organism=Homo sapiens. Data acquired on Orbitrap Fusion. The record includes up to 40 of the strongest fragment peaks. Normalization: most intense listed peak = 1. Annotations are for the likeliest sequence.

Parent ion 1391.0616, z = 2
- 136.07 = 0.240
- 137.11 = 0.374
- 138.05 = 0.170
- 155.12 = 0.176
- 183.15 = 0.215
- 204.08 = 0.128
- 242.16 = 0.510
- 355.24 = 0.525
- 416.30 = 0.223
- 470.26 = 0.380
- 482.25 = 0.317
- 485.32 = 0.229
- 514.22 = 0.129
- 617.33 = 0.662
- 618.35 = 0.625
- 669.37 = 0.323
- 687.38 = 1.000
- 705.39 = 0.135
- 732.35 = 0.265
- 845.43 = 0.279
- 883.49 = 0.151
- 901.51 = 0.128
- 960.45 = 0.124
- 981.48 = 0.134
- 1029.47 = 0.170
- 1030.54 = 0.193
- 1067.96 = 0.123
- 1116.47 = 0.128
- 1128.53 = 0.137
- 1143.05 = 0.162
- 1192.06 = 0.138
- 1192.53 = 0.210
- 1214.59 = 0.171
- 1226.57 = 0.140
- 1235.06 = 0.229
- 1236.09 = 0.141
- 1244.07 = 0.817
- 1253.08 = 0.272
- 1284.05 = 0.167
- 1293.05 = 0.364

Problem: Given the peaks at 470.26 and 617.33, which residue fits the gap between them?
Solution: The match is phenylalanine (F): gap 147.07, residue mass 147.07.

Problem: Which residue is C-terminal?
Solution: Lysine, i.e. K.

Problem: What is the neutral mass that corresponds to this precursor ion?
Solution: 2780.109 Da. Working: subtract the proton mass 1.00728 from the m/z, then multiply by 2.

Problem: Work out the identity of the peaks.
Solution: y1 +K(+8.01) at 155.12, y2 +S at 242.16, y3 +I at 355.24, y4 +D at 470.26, y5 +F at 617.33, y6 +D at 732.35, y7 +L at 845.43, y8 +D at 960.45, b4 at 482.25, b5 +K(+8.01) at 618.35, b8 +S(+79.97)PV at 981.48, b9 +F at 1128.53, y1-H2O at 137.11, y9-H3PO4 at 1029.47, b6-H3PO4 at 687.38, b8-H3PO4 at 883.49, internal LR(+10.01)K(+8.01) at 416.30

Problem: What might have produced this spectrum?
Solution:
1) SDLR(+10.01)K(+8.01)S(+79.97)PVFS(+79.97)DEDS(+79.97)DLDFDISK(+8.01) - 98%

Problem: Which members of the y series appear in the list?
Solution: y1, y2, y3, y4, y5, y6, y7 and y8.

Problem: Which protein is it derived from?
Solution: U3 small nucleolar ribonucleoprotein protein MPP10 (MPHOSPH10, O00566), residues 158 to 179.

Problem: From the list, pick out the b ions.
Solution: b4, b5, b8 and b9.